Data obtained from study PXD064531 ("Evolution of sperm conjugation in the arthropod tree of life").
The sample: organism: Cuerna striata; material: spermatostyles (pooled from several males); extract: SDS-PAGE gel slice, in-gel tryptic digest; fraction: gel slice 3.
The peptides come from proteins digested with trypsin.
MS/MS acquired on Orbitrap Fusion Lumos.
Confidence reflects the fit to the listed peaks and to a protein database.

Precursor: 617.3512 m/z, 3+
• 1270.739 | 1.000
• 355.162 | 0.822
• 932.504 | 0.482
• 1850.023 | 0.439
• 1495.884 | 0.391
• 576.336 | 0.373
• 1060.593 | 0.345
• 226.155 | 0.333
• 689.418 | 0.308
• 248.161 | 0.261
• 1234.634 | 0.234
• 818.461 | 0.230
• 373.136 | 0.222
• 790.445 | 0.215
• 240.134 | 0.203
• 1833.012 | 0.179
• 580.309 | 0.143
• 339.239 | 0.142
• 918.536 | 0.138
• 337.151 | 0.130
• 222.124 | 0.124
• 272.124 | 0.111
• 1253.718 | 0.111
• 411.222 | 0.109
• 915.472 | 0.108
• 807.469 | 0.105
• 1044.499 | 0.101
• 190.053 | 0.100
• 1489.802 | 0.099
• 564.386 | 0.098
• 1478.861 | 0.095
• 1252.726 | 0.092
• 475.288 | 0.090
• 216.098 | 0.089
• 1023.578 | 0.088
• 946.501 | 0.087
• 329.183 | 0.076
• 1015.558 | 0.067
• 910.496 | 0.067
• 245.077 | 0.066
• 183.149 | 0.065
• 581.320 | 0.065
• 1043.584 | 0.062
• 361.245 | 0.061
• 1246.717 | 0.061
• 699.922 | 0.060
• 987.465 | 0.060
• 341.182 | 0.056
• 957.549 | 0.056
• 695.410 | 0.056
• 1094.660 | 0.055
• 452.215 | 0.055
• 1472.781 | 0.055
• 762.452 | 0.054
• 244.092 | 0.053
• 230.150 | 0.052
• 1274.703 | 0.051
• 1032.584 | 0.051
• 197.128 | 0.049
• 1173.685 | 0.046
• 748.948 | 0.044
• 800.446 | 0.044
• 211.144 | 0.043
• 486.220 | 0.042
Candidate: [Gln->pyro-Glu]-QKDPKPLKNEITNLTK (secure)
PTMs: cyclisation to pyroglutamate on the N-terminus; Theoretical neutral mass: 1849.0309 Da; Precursor mass error: +0.5 ppm; Explained intensity: 77%; Cleavages seen: 13 of 15; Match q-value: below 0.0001
Fragment ions: 1270.739 -> y11; 355.162 -> b3; 932.504 -> y8; 1495.884 -> y13; 576.336 -> y5; 1060.593 -> y9; 226.155 -> int(PK); 689.418 -> y6; 248.161 -> y2; 818.461 -> y7; 790.445 -> b7; 240.134 -> b2; 580.309 -> b5; 339.239 -> int(KPL); 918.536 -> b8; 337.151 -> b3-H2O; 222.124 -> b2-H2O; 1253.718 -> y11-NH3; 915.472 -> y8-NH3; 1489.802 -> b13; 564.386 -> int(PKPLK); 1478.861 -> y13-NH3; 1252.726 -> y11-H2O; 475.288 -> y4; 216.098 -> int(TN); 329.183 -> int(ITN); 1015.558 -> b9-NH3; 183.149 -> int(PL-CO); 581.320 -> b10++; 361.245 -> y3; 1246.717 -> a11; 699.922 -> y12++; 341.182 -> int(KDP); 695.410 -> int(PLKNEI); 452.215 -> b4; 1472.781 -> b13-NH3; 762.452 -> a7; 244.092 -> int(NE); 230.150 -> y2-H2O; 1274.703 -> b11; 1032.584 -> b9; 1173.685 -> y10; 800.446 -> y7-H2O; 211.144 -> int(PL)